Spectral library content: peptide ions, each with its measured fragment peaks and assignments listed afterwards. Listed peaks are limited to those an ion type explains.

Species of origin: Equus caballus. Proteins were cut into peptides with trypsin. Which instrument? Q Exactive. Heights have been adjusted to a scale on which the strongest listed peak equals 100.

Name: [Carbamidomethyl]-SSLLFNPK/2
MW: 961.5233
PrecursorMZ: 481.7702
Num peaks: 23
117.066 59 a1
120.081 21 imm(F)
129.102 24 y1-H2O
130.086 10 y1-NH3
147.113 20 y1
173.128 8 SL-CO internal
199.180 10 LL-CO internal
201.123 7 SL internal
204.098 12 a2
214.082 31 b2-H2O
226.155 19 y2-H2O
227.175 12 LL internal
232.093 15 b2
244.165 100 y2
261.160 7 LF internal
262.118 9 FN internal
341.182 18 y3-NH3
358.208 26 y3
375.202 7 LFN internal
505.277 32 y4
618.361 33 y5
731.444 25 y6
818.478 7 y7
Probability correct: 90%